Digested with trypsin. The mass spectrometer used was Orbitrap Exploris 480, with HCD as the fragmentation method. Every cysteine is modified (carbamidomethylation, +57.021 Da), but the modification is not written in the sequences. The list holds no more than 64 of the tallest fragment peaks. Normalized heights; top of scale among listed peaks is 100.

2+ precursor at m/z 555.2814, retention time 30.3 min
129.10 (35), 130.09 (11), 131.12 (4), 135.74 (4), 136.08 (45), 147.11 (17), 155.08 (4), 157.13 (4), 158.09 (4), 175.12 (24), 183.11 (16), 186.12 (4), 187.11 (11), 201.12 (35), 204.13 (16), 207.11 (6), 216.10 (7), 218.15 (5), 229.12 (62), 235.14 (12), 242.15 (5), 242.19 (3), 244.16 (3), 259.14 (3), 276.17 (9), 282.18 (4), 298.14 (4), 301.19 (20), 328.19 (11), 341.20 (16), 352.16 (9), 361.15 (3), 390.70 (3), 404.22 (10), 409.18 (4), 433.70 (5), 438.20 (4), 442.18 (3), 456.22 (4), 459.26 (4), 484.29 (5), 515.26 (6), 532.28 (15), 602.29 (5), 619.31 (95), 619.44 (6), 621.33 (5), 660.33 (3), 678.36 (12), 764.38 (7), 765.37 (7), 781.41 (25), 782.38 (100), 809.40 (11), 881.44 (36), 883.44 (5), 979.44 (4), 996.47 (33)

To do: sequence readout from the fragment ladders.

The neutral mass calculated from the precursor m/z 555.2814 and charge 2+ is 1108.548 Da.

y series (read from the C-terminus; start 19.018, water plus a proton):
y1 175.12: +156.10 = R
y2 276.17: +101.05 = T
y3 404.22: +128.05 = Q
y4 532.28: +128.06 = Q
y5 619.31: +87.03 = S
y6 782.38: +163.07 = Y
y7 881.44: +99.06 = V
y8 996.47: +115.03 = D
Spacing between the final y ion and MH+: 113.09 = L/I

b ions, from the N-terminus, starting at a proton (1.007):
b2 229.12: +228.11 = possibly D + L/I, or E + V, or M + P
b3 328.19: +99.07 = V

LDVYSQQTR, calculated mass 1108.551 Da, is the peptide that was matched. These steps cannot tell L from I.

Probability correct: 0.99
Explained peaks: Y immonium at 136.08 | y(1)-NH3 at 158.09 | y(1) at 175.12 | a(2) at 201.12 | int SQ at 216.10 | b(2) at 229.12 | y(2)-NH3 at 259.14 | y(2) at 276.17 | b(3) at 328.19 | y(3) at 404.22 | y(4)-NH3 at 515.26 | y(4) at 532.28 | y(5)-NH3 at 602.29 | y(5) at 619.31 | y(6) at 782.38 | y(7) at 881.44 | y(8)-NH3 at 979.44 | y(8) at 996.47